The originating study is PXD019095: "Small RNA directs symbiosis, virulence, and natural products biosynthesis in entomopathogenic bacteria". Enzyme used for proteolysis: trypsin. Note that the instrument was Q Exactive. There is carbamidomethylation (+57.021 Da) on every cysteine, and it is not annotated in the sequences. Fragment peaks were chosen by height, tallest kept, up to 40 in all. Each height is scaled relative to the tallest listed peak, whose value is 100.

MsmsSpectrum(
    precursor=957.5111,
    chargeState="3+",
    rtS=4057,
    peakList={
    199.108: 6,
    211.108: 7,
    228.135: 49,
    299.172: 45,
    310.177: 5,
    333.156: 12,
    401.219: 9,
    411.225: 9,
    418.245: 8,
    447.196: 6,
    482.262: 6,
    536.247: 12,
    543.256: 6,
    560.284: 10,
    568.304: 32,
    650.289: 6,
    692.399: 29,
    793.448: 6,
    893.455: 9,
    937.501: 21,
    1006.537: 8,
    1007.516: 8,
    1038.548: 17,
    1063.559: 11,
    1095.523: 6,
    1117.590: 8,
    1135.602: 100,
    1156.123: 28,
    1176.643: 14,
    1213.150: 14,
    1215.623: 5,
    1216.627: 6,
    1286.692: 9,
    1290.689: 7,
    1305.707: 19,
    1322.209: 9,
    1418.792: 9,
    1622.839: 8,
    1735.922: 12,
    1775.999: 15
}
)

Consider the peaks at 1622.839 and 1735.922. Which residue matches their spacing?
Between the peaks lies a gap of 113.083, matching leucine or isoleucine (L/I), for which the residue mass is 113.084.

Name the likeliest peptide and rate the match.
- INAFNPTAEHPFILGLPTGSTPLATYK [very high, 99%]

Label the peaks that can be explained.
310.177: y2+, 411.225: y3+, 482.262: y4+, 692.399: y6+, 793.448: y7+, 937.501: y9+, 1038.548: y10+, 1135.602: y11+, 568.304: y11++, 1305.707: y13+, 1418.792: y14+, 1775.999: y17+, 1156.123: y22++, 1213.150: y23++, 1322.209: y25++, 228.135: b2+, 299.172: b3+, 560.284: b5+, 1095.523: b10+, 1622.839: b15+, 1735.922: b16+, 1117.590: y11-H2O+, 211.108: b2-NH3+, 543.256: b5-NH3+, 199.108: internal PT, 333.156: internal NAF, 447.196: internal NAFN, 536.247: internal PTAEH

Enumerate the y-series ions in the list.
y2, y3, y4, y6, y7, y9, y10, y11, y13, y14, y17, y22, y23 and y25.

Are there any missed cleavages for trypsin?
None present.